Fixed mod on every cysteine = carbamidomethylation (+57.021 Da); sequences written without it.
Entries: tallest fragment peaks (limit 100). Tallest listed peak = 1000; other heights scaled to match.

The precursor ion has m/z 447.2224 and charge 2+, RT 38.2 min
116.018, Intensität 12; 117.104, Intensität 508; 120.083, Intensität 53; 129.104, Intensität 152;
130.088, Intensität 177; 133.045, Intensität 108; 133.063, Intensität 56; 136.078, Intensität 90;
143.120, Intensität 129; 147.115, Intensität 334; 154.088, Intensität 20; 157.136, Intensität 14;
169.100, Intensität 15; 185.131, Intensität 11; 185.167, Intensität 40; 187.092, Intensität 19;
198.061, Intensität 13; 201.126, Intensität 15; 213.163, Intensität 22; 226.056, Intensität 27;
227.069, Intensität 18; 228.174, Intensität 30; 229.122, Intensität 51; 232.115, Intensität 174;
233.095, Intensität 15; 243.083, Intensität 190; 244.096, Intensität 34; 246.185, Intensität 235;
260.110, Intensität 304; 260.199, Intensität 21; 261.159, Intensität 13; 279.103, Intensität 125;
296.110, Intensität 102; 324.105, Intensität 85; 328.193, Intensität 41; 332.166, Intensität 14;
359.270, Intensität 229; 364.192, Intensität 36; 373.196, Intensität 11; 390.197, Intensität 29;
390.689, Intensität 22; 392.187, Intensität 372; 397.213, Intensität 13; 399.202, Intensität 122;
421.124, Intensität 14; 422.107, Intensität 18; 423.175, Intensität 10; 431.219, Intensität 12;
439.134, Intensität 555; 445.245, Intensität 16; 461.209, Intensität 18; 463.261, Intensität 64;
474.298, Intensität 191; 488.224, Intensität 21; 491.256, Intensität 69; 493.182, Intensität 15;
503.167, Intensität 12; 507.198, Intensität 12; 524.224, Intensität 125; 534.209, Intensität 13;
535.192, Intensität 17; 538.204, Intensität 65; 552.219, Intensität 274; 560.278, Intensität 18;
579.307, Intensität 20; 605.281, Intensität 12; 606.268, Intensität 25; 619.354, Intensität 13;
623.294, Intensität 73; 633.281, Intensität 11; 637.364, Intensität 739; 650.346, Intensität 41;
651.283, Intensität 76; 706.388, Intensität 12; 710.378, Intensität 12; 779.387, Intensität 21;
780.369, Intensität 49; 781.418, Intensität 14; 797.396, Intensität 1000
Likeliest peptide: DQAMGMLK, 90%
Matched intensity: 10%
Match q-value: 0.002
Neutral mass: 892.430 Da
Labelled peaks: y1-H2O at 129.10, y1-NH3 at 130.09, y1 at 147.12, b2-NH3 at 227.07, b2 at 244.10, y2 at 260.20, y5 at 579.31, y6 at 650.35

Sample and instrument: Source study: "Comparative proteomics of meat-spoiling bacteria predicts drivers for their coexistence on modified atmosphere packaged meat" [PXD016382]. Cleavage enzyme: trypsin. Instrument and fragmentation method: Q Exactive HF-X, HCD.